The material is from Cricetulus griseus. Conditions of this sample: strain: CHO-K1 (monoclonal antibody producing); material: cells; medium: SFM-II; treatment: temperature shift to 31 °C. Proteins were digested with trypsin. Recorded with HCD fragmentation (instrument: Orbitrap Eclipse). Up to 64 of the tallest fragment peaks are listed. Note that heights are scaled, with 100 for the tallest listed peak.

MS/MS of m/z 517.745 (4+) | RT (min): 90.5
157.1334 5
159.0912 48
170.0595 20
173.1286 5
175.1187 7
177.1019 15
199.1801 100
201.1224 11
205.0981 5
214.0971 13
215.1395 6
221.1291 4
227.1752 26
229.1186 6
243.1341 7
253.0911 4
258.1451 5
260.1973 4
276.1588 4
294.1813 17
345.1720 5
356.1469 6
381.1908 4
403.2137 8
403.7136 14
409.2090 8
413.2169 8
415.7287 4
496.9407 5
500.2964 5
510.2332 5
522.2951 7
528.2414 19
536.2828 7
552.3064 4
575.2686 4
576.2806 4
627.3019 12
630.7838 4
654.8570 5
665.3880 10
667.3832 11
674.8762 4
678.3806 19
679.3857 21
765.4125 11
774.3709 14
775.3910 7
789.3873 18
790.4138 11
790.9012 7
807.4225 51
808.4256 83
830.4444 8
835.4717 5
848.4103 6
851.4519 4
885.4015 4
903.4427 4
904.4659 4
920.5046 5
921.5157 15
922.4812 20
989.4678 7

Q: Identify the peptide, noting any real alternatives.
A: WWDNLNHLSQFVDHEK
How sure: near certain, 99%
Competing matches: nothing close

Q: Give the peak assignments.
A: {"y2+": 276.1588, "y3+": 413.2169, "y4+": 528.2414, "y5+": 627.3019, "y6+": 774.3709, "y8+": 989.4678, "y13++": 790.9012, "y14++": 848.4103, "y2-H2O+": 258.1451, "y4-H2O+": 510.2332, "y7-NH3+": 885.4015, "b9-NH3++": 575.2686, "a2+": 345.1720, "immonium W": 159.0912}
Probably co-isolated: LIEGVLDFK (2+, m/z 517.30): b2+ 227.1752, y2+ 294.1813, y3+ 409.2090, y4+ 522.2951, y6+ 678.3806, y7+ 807.4225, y8+ 920.5046